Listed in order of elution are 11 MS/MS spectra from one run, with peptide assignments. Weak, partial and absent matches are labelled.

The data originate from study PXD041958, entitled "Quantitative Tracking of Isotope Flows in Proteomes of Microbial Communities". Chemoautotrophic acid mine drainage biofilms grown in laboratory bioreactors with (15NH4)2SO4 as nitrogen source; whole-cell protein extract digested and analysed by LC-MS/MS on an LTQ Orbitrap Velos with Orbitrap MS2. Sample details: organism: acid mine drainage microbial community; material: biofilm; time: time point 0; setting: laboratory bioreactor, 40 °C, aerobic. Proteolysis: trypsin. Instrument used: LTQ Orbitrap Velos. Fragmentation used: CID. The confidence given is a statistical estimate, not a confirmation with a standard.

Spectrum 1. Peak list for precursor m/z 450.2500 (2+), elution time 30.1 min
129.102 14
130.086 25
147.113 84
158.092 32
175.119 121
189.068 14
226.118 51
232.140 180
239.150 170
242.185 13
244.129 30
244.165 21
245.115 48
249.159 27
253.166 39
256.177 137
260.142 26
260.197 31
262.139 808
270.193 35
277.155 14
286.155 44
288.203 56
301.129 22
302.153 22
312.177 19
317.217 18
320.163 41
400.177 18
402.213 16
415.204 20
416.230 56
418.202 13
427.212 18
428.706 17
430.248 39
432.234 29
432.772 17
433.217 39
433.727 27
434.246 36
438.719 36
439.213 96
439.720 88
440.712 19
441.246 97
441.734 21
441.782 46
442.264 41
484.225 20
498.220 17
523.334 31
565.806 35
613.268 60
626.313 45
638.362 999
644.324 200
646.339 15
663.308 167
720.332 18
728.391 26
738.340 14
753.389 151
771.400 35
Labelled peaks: 147.113 y1, 262.139 y2, 644.324 y6, 256.177 b2, 523.334 b5, 638.362 b6, 753.389 b7, 129.102 y1-H2O, 130.086 y1-NH3, 244.129 y2-H2O, 245.115 y2-NH3, 626.313 y6-H2O, 239.150 b2-NH3, 253.166 b5-H2O++, 441.246 precursor-H2O++, 441.734 precursor-NH3++, 498.220 PGLDD internal
Potential peptides:
* VRPGLDDK, about even

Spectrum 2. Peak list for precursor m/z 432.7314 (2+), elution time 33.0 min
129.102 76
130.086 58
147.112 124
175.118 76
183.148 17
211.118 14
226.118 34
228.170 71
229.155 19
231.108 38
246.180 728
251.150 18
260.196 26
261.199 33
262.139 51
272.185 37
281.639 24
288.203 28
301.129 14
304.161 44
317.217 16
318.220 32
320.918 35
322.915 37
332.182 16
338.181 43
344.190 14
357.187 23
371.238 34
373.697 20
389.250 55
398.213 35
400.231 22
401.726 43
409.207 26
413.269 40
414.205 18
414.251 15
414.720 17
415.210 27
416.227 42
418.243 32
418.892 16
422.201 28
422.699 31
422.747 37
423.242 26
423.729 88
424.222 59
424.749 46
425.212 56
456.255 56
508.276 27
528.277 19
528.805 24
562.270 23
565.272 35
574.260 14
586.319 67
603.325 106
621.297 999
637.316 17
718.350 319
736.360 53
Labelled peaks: 147.112 y1, 262.139 y2, 409.207 y3, 508.276 y4, 637.316 y5, 357.187 b3, 456.255 b4, 603.325 b5, 718.350 b6, 129.102 y1-H2O, 130.086 y1-NH3, 211.118 b2-NH3, 423.729 precursor-H2O++, 424.222 precursor-NH3++
Potential peptides:
* AREVFDK, highly likely
Molecular formula: C38H61N11O12 | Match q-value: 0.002

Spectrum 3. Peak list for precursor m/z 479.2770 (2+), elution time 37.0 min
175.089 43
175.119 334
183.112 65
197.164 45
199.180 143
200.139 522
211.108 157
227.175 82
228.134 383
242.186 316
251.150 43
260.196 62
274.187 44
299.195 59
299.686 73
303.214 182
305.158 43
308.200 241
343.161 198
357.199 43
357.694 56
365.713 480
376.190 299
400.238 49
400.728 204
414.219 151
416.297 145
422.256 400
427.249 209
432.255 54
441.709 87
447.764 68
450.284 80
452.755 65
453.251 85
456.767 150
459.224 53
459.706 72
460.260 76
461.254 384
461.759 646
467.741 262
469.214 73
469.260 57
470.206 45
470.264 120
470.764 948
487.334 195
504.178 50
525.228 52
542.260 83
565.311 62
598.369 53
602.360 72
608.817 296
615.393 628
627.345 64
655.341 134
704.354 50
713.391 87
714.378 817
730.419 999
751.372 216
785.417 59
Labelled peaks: 175.119 y1, 303.214 y2, 416.297 y3, 487.334 y4, 615.393 y5, 308.200 y5++, 730.419 y6, 365.713 y6++, 422.256 y7++, 228.134 b2, 343.161 b3, 542.260 b5, 655.341 b6, 598.369 y5-NH3, 299.686 y5-NH3++, 713.391 y6-NH3, 357.199 y6-NH3++, 211.108 b2-NH3, 525.228 b5-NH3, 200.139 a2, 627.345 a6, 470.764 precursor-NH3++, 242.186 IK internal
Potential peptides:
* NLDQAIKR, almost certain
Molecular formula: C40H72N14O13 | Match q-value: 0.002

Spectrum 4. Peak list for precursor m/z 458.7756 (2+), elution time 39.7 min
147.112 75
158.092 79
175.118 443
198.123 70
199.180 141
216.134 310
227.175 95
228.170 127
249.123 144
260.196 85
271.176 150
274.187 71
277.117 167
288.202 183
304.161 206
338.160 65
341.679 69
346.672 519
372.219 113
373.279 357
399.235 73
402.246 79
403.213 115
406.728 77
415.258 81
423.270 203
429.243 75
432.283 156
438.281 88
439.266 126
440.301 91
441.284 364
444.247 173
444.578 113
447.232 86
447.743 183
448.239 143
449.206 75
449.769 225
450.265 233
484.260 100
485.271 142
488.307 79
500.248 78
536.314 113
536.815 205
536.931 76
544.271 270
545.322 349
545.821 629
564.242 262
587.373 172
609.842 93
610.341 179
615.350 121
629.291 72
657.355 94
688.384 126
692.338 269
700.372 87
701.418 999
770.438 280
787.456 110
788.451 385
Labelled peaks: 147.112 y1, 260.196 y2, 373.279 y3, 488.307 y4, 587.373 y5, 701.418 y6, 415.258 y7++, 216.134 b2, 429.243 b4, 544.271 b5, 657.355 b6, 770.438 b7, 198.123 b2-H2O, 449.769 precursor-H2O++, 450.265 precursor-NH3++
Potential peptides:
* SKNVDILK, almost certain
Molecular formula: C40H73N11O13 | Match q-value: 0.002

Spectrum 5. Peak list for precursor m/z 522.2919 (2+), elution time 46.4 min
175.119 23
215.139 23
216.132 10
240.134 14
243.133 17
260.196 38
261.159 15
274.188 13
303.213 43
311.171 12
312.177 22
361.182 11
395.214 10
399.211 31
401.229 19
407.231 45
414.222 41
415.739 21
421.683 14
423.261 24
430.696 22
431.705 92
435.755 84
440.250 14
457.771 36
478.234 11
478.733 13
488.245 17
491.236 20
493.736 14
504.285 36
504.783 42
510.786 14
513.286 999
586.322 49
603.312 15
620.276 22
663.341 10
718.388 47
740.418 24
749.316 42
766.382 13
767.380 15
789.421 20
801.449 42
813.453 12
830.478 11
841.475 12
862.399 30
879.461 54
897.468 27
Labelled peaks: 260.196 y2, 423.261 y3, 586.322 y4, 801.449 y6, 401.229 y6++, 457.771 y7++, 243.133 b2, 311.171 b5++, 897.468 b7, 440.250 b4-H2O, 603.312 b5-H2O, 766.382 b6-H2O, 879.461 b7-H2O, 215.139 a2, 513.286 precursor-H2O++, 216.132 SK internal
Potential peptides:
* ELSKYYIK, highly likely
Molecular formula: C50H78N10O14 | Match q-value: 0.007

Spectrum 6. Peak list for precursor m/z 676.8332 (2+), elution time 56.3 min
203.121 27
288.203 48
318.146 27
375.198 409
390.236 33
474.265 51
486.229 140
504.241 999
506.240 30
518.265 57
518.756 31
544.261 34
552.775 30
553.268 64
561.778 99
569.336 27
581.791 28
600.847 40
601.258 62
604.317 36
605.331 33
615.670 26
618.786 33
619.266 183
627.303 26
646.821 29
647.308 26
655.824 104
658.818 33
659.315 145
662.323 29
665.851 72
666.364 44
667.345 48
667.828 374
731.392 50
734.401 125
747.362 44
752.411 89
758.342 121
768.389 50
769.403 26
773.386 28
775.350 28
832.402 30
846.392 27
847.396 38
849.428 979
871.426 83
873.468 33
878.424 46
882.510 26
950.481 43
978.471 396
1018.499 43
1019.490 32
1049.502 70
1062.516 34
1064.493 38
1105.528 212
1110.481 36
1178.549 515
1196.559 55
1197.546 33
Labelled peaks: 375.198 y3, 504.241 y4, 619.266 y5, 518.265 y8++, 561.778 y9++, 627.303 y10++, 318.146 b3, 734.401 b6, 849.428 b7, 978.471 b8, 1049.502 b9, 1178.549 b10, 486.229 y4-H2O, 601.258 y5-H2O, 758.342 y6-NH3, 871.426 y7-NH3, 1018.499 y8-NH3, 1105.528 y9-NH3, 552.775 y9-H2O++, 553.268 y9-NH3++, 618.786 y10-NH3++, 832.402 b7-NH3, 203.121 a2, 950.481 a8, 667.828 precursor-H2O++
Potential peptides:
* VMSFIRDEAER, almost certain
Molecular formula: C57H93N17O19S | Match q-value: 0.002

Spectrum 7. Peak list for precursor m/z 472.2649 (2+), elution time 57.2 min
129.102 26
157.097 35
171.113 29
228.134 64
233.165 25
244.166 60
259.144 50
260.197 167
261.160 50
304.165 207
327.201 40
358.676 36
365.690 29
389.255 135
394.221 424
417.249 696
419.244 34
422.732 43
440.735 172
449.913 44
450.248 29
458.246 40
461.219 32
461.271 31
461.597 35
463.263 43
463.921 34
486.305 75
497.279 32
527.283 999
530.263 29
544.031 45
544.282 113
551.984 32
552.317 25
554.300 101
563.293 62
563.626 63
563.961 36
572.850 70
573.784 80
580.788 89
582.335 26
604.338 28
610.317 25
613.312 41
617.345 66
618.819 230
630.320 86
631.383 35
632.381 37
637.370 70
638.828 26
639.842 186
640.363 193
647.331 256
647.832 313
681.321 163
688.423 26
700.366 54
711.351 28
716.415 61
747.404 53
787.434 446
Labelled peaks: 244.166 y2, 527.283 y5, 640.363 y6, 787.434 y7, 394.221 y7++, 157.097 b2, 304.165 b3, 417.249 b4, 700.366 b7, 129.102 a2, 389.255 a4, 463.263 precursor-H2O++, 233.165 FI-CO internal, 261.160 FI internal
Potential peptides:
* GVFIPGEPK, about even

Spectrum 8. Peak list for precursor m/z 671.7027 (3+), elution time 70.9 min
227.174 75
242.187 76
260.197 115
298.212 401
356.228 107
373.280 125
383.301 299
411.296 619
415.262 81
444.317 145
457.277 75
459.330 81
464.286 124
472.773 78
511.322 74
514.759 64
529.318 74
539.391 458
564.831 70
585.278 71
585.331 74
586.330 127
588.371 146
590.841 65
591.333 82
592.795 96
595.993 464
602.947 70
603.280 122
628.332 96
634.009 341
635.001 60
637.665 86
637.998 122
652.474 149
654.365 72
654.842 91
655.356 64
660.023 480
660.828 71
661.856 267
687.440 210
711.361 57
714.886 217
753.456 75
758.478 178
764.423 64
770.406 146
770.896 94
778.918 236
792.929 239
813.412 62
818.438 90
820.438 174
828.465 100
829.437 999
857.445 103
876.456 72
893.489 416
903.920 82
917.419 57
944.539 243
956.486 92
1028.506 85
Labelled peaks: no ion series assigned
Potential peptides: no reliable match

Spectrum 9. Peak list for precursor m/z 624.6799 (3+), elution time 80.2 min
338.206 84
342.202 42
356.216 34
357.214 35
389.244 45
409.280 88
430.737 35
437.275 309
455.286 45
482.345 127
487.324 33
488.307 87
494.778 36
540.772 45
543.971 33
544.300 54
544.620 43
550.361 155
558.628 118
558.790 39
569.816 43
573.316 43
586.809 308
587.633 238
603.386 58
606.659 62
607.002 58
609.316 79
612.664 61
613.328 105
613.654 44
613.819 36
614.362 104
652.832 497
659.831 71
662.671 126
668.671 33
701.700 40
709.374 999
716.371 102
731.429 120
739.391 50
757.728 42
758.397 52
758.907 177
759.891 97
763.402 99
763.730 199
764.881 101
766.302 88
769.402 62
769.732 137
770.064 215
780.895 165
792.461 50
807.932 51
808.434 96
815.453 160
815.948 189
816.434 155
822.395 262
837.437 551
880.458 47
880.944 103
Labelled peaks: 558.790 y9++, 609.316 y10++, 652.832 y11++, 709.374 y12++, 758.907 y13++, 815.453 y14++, 543.971 y14+++, 356.216 b3, 455.286 b4, 338.206 b3-H2O, 437.275 b4-H2O, 550.361 b5-H2O, 815.948 y14++ isotope
Potential peptides:
* EILVISTPDDTPLFRR, highly likely
Molecular formula: C84H138N22O26 | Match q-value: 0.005

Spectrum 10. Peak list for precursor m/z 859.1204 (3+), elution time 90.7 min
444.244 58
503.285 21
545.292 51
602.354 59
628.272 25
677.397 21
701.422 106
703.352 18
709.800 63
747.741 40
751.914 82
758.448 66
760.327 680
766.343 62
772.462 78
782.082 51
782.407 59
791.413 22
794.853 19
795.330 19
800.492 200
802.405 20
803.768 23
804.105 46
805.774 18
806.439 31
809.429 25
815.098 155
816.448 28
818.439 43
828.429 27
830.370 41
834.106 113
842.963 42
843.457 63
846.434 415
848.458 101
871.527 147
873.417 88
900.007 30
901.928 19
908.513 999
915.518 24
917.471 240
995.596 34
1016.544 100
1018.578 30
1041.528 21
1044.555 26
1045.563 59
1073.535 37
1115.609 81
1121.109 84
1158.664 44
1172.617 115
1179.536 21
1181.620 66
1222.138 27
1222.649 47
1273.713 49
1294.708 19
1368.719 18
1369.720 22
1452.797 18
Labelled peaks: 760.327 y8, 873.417 y9, 1073.535 y11, 818.439 b7, 751.914 b13++, 908.513 b16++, 1121.109 b20++, 1172.617 b21++, 1222.138 b22++, 842.963 b15-H2O++, 843.457 b15-NH3++, 900.007 b16-NH3++, 628.272 PDNVCV internal, 1222.649 b22++ isotope
Potential peptides:
* FSQVLKDITDKNISLIPDNVCVGG, highly likely
Molecular formula: C113H187N29O37S | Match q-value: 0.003

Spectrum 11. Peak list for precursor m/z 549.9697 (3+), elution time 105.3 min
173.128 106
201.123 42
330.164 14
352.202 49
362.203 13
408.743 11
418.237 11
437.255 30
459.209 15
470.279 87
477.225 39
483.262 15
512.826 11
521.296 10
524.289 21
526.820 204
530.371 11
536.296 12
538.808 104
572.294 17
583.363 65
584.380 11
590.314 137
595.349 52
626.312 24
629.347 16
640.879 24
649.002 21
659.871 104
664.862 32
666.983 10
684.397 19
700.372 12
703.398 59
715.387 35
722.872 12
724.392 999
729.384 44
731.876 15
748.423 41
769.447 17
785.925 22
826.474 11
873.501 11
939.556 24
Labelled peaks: 538.808 y9++, 595.349 y10++, 659.871 y11++, 724.392 y12++, 483.262 y12+++, 201.123 b2, 330.164 b3, 459.209 b4, 572.294 b5, 715.387 y12-H2O++, 173.128 a2
Potential peptides:
* SIEEIGEFVLDKLR, more likely than not